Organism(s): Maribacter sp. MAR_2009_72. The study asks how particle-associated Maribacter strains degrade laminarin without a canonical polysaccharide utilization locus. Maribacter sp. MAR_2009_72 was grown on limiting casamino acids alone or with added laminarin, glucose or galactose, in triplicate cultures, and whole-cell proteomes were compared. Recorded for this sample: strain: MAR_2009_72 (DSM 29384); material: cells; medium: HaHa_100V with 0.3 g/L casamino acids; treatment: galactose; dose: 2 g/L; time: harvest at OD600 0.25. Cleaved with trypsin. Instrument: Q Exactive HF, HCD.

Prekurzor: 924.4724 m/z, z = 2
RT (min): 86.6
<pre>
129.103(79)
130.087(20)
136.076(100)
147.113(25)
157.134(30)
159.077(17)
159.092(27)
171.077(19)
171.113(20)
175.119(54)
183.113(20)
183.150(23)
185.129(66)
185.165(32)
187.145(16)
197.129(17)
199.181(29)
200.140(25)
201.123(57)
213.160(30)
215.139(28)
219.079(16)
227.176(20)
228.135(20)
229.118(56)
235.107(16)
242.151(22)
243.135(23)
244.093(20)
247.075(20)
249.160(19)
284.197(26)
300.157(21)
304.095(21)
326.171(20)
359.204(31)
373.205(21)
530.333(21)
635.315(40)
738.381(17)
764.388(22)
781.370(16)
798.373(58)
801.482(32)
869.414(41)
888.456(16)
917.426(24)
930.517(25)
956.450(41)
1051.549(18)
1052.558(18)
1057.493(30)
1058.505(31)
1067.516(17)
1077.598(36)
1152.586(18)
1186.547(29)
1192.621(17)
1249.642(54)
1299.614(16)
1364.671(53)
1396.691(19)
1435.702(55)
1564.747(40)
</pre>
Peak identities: 175.119 y1 +R, 530.333 y4 +EIL, 801.482 y7 +SAI, 1077.598 y9 +FE, 1192.621 y10 +D, 1249.642 y11 +G, 1364.671 y12 +D, 1435.702 y13 +A, 1564.747 y14 +E, 185.129 b2 +AL, 284.197 b3 +V, 157.134 a2, 244.093 internal-ADG, 300.157 internal-VEA
Best hit: ALVEADGDFESAIEILR
Assignment confidence: 99%
Other contenders: nothing close
Modified residues: none
Monoisotopic mass: 1846.9313 Da
Error: -0.5 ppm
Share of listed intensity explained: 28%
Backbone bonds with an ion: 10 of 16
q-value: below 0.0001